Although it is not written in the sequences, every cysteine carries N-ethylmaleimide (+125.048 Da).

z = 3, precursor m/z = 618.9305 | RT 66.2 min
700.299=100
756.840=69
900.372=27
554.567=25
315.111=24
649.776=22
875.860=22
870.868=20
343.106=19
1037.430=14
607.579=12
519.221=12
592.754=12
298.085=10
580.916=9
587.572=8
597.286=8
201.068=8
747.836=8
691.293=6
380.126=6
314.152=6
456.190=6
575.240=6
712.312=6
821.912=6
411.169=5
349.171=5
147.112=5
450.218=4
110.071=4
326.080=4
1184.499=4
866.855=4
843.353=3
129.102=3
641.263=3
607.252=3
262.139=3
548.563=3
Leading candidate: NCLTNFHGMDFTSDK [0.99]
Formula: C79H115N21O27S2
Precursor mass error: -0.9 ppm
Cleavages seen: 14 of 14
Taxon: Rhodotorula toruloides
Measured neutral mass: 1853.770 Da
Residues the ladder does not order: none
Fragment ions: 110.07 -> imm. H | 129.10 -> y1-H2O | 147.11 -> y1 | 262.14 -> y2 | 315.11 -> a2 | 326.08 -> b2-NH3 | 343.11 -> b2 | 349.17 -> y3 | 450.22 -> y4 | 456.19 -> b3 | 519.22 -> y9^2+ | 580.92 -> y14^3+ | 592.75 -> y10^2+ | 597.29 -> y5 | 641.26 -> y11-NH3^2+ | 649.78 -> y11^2+ | 691.29 -> y12-H2O^2+ | 700.30 -> y12^2+ | 712.31 -> y6 | 747.84 -> y13-H2O^2+ | 756.84 -> y13^2+ | 843.35 -> y7 | 870.87 -> y14^2+ | 900.37 -> y8 | 1037.43 -> y9 | 1184.50 -> y10

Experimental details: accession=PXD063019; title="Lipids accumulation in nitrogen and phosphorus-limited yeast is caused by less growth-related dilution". The study covers Yarrowia lipolytica and Rhodotorula toruloides. Sample details: strain: IFO0880; material: cells; method: label-free data-dependent acquisition, Orbitrap Fusion Lumos. Protease used: trypsin. Fragmentation used: HCD.